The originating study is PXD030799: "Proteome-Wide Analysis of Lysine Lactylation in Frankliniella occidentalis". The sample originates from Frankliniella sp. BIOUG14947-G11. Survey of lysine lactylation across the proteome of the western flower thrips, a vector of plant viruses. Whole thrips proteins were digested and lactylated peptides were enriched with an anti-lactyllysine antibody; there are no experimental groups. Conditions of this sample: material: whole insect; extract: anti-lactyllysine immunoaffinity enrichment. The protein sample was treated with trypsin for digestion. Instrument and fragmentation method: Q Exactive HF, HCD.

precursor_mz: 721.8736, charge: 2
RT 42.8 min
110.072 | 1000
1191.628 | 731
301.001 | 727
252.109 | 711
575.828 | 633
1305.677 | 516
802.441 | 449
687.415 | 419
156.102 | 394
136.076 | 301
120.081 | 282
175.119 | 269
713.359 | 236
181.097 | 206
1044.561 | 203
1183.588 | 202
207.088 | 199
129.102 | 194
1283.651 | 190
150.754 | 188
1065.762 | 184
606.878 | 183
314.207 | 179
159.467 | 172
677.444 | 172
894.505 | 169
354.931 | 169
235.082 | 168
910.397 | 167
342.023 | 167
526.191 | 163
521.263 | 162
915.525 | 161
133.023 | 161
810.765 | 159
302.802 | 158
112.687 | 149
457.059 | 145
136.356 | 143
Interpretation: HNFEIDVLNK(cm)R
Match probability: 0.70
Lower-ranked matches: something unlisted (confidence 0.30)
Peaks accounted for: {"110.072": "imm(H)", "120.081": "imm(F)", "175.119": "y1", "235.082": "b2-NH3", "252.109": "b2", "687.415": "y5", "713.359": "parent-NH3++", "802.441": "y6", "915.525": "y7", "1044.561": "y8", "1191.628": "y9", "1305.677": "y10"}